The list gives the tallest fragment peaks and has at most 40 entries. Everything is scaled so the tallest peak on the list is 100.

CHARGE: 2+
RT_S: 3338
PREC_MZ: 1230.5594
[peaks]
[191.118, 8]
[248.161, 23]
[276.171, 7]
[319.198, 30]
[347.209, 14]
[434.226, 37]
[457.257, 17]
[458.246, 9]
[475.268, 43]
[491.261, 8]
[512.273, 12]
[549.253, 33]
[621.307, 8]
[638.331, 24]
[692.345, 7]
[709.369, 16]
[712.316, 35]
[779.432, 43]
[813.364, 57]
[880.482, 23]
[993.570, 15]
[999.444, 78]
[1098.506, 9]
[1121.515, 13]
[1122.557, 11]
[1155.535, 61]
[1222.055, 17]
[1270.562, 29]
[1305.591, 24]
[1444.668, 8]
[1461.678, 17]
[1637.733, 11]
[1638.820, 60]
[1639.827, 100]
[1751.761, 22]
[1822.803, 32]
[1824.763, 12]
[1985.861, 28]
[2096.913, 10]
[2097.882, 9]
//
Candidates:
- AFKQYAND[Dehydrated]NGVDGVWTYDDATK - 80%
Measured neutral mass: 2459.104 Da
Peak identities:
- 248.161: y2
- 319.198: y3
- 434.226: y4
- 549.253: y5
- 712.316: y6
- 813.364: y7
- 999.444: y8
- 1098.506: y9
- 1155.535: y10
- 1270.562: y11
- 1751.761: y16
- 1822.803: y17
- 1985.861: y18
- 1121.515: y20++
- 347.209: b3
- 475.268: b4
- 638.331: b5
- 709.369: b6
- 1305.591: b12
- 1461.678: b14
- 457.257: b4-H2O
- 621.307: b5-NH3
- 692.345: b6-NH3
- 191.118: a2
- 1222.055: parent-NH3++
- 276.171: internal-FK
- 491.261: internal-KQYA

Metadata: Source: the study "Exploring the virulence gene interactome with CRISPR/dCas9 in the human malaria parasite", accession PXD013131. The sample originates from Plasmodium falciparum 3D7. Experimental condition: strain: 3D7. Digestion of the proteins employed trypsin. Instrument: Q Exactive HF-X, HCD.